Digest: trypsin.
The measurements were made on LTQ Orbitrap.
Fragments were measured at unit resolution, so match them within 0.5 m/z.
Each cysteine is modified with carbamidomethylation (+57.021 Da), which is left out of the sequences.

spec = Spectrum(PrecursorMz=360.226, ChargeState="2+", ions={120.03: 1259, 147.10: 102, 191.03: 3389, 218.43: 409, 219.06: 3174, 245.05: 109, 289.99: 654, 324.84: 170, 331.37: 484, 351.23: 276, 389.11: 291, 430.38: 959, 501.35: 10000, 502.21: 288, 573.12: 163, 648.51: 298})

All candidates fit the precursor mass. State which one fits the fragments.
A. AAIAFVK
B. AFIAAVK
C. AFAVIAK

Answer C: AFAVIAK. In terms of matched b and y ions, the counts are 4 for A, 6 for B and 11 for C.

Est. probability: 99%
Marked peaks: 147.10: y1 | 331.37: y3 | 430.38: y4 | 501.35: y5 | 648.51: y6 | 219.06: b2 | 289.99: b3 | 389.11: b4 | 191.03: a2 | 351.23: precursor-18^2 | 120.03: Imm-F